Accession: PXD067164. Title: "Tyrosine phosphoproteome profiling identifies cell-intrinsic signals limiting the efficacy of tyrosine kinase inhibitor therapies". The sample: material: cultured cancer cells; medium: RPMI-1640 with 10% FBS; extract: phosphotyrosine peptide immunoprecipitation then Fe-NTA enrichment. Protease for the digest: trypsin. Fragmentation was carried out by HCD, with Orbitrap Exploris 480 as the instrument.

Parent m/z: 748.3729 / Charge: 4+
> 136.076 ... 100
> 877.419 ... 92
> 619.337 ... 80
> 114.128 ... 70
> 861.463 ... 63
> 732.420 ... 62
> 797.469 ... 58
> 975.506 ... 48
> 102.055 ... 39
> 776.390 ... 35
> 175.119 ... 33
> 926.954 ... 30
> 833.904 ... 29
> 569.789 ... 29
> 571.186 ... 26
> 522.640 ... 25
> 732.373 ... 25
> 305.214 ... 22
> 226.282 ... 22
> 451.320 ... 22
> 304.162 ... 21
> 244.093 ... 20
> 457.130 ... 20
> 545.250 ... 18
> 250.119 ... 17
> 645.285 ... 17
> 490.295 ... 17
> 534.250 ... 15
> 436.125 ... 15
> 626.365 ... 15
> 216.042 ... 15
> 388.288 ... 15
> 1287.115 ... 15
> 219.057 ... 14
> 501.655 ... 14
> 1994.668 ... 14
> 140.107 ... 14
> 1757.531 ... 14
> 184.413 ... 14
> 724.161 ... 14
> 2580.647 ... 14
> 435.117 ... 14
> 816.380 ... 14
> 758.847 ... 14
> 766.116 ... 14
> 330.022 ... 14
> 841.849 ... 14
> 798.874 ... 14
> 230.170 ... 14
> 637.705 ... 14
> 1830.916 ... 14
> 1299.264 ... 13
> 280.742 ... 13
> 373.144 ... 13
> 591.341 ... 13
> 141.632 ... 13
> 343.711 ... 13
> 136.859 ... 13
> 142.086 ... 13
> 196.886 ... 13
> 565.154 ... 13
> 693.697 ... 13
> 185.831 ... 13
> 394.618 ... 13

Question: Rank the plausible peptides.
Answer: (+304.21)-QGELENYVSDGY(+79.97)K(+304.21)TALTEER (confidence 99%)

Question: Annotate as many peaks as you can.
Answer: y1 (175.119), y2 (304.162), y4 (534.250), y8++ (626.365), y10++ (776.390), y11++ (833.904), y12++ (877.419), y13++ (926.954), b2 (490.295), b3 (619.337), b4 (732.420), b5 (861.463), b6 (975.506), a3 (591.341), int EN (244.093), imm. E (102.055), imm. Y (136.076), imm. Y(ph) (216.042), intact tag (305.214)

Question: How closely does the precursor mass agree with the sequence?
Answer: That is an error of +1.9 ppm, since the calculated m/z is 748.3715.

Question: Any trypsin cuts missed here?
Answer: 1; cleavage was missed after K13.

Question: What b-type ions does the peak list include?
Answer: b2, b3, b4, b5 and b6.